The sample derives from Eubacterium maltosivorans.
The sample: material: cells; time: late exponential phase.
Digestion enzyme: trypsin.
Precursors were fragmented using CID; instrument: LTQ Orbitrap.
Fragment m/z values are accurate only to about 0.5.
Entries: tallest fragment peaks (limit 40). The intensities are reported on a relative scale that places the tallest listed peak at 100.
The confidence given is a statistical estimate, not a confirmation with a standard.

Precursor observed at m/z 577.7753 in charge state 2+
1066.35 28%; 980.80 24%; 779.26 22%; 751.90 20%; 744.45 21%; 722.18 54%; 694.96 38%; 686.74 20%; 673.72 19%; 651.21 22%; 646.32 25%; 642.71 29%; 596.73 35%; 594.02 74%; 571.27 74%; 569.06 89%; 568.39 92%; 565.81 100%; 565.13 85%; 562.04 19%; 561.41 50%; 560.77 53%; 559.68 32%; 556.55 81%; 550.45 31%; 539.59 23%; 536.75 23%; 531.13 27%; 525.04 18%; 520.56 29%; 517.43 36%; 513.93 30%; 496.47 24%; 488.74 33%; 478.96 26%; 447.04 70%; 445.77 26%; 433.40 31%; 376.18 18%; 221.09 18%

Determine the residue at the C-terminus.
Lysine [K].

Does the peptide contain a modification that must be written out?
Yes. To be listed: cyclisation to pyroglutamate on the N-terminus.

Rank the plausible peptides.
[Gln->pyro-Glu]-QTYAFGAGTQK
ID confidence: confident, 98%

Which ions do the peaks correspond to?
mz,ion
433.40,y4
561.41,y6
447.04,b4
594.02,b5
651.21,b6
722.18,b7
376.18,y3 or b3
779.26,y8 or b8
568.39,prec-18(2+)

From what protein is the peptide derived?
Butyryl-CoA:acetate CoA-transferase (CPZ25_020360, A0A4P9CD14), residues 274 to 284.